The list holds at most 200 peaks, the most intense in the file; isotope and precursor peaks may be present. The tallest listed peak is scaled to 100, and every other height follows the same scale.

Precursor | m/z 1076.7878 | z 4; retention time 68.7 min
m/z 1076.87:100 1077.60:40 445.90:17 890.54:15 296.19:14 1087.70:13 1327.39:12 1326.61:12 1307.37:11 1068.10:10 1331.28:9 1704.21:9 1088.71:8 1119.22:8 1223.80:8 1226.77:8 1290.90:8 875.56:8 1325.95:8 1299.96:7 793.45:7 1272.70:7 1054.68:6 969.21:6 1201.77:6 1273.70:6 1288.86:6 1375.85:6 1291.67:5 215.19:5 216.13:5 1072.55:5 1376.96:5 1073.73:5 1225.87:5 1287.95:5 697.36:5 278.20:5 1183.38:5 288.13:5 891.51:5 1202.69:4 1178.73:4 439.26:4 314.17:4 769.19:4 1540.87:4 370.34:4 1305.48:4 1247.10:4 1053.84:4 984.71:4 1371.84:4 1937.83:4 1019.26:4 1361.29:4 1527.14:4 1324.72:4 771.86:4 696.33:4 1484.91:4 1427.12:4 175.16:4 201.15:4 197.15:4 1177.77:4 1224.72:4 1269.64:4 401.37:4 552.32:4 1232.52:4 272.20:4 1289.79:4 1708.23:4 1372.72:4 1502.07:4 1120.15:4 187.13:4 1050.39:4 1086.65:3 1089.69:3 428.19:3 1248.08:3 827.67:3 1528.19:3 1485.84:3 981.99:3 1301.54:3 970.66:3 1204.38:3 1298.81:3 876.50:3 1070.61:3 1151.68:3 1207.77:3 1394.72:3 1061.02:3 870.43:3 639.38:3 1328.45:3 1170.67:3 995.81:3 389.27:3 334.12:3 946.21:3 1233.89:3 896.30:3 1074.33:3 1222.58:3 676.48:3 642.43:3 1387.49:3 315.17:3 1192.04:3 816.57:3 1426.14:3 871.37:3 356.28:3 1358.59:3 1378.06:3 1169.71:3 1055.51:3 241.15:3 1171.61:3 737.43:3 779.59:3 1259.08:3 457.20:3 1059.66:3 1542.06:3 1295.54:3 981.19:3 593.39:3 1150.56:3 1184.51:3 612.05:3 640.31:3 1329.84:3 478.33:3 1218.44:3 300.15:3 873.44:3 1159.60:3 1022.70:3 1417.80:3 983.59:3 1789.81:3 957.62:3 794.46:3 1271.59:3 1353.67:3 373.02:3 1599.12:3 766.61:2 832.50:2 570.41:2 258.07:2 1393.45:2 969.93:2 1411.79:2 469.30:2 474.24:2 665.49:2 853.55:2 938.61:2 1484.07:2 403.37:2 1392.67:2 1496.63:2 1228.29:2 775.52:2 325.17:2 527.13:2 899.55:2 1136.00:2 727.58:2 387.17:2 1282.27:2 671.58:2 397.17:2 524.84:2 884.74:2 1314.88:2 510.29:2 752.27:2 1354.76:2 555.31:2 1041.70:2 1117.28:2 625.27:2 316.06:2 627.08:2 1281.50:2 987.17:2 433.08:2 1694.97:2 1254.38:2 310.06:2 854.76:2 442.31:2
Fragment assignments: y1+ (175.16), y2+ (288.13), y3+ (474.24), y7+ (875.56), y9+ (1087.70), y16+ (1937.83), y18++ (1054.68), y19++ (1119.22), y21++ (1226.77), y22++ (1290.90), y23++ (1326.61), y24++ (1375.85), y30++ (1704.21), y36+++ (1307.37), y37+++ (1331.28), b2+ (215.19), b3+ (314.17), b5+ (442.31), b7+ (570.41), b14+ (1324.72), b20++ (970.66), b2-H2O+ (197.15), b3-H2O+ (296.19), b7-H2O+ (552.32), a2+ (187.13), prec-H2O++++ (1072.55), y7+ M+1 (876.50), y9+ M+1 (1088.71)
What it could be:
- LTVAGGAISKPLTDQTVAESQEAVFEC(+57.02)EVAN(+0.98)PDSKGEWLR 75%
- LTVAGGAISKPLTDQTVAESQEAVFEC(+57.02)EVANPDSKGEWLR via the M+1 peak 5%
- none of these 20%
Deamidation and a 13C precursor both add about 1 Da.
Observed mass: 4303.122 Da

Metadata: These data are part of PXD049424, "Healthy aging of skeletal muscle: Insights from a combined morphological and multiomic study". organism=Homo sapiens. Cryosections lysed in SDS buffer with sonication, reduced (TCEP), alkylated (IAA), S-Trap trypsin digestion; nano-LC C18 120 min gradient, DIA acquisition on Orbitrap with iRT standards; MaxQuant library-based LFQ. Sample details: material: skeletal muscle biopsy; clinical group: healthy (no neuromuscular disorder); extract: whole tissue protein lysate, tryptic digest. The protease used was trypsin. Instrument = Orbitrap Fusion Lumos; fragmentation = HCD. Fragment tolerance: 0.5 m/z.